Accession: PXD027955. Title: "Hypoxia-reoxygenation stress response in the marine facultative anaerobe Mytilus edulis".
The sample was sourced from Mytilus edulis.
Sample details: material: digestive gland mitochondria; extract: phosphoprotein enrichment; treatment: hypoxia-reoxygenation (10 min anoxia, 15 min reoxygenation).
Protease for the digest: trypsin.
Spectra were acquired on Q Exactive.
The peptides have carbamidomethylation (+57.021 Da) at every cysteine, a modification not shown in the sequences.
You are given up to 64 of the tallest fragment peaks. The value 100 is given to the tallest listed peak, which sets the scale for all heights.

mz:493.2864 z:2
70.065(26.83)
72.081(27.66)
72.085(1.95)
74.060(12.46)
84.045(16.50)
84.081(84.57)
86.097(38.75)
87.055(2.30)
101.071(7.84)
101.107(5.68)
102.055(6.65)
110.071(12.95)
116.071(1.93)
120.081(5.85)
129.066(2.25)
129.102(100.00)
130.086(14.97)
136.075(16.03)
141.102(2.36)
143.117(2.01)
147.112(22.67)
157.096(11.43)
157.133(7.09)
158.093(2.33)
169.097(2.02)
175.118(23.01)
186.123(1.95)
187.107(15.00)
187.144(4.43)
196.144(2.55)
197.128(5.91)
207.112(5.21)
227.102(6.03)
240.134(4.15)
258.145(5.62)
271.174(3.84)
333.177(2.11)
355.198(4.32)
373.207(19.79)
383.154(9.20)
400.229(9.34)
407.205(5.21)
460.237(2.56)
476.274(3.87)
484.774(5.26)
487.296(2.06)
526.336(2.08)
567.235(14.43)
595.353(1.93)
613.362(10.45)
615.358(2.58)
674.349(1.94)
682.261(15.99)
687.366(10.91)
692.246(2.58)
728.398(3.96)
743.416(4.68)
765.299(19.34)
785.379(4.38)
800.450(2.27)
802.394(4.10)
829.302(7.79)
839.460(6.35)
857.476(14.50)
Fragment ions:
70.065  imm(P)
84.045  imm(E-H2O)
84.081  imm(K-NH3)
86.097  imm(L/I)
101.107  a(1)
102.055  imm(E)
129.102  y(1)-H2O
130.086  y(1)-NH3
147.112  y(1)
169.097  b(2)-NH3
186.123  b(2)
258.145  y(2)-H2O
355.198  y(3)-H2O
373.207  y(3)
460.237  y(4)
484.774  p-NH3++
526.336  b(6)
595.353  b(7)-H2O
613.362  b(7)
687.366  y(7)
800.450  y(8)
839.460  b(9)
857.476  y(9)
Hits:
- KGLGGLSPEK (confidence 99%)
Modified residues: none | Molecular formula: C43H76N12O14 | Theoretical neutral mass: 984.5604 Da | Error: -2.2 ppm | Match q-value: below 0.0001 | Protein: Uncharacterized protein (MEDL_13136, A0A8S3QTW6) | Taxon: Mytilus edulis | Observed mass: 984.558 Da | Stretches of unproven order: G4-L6, P8-E9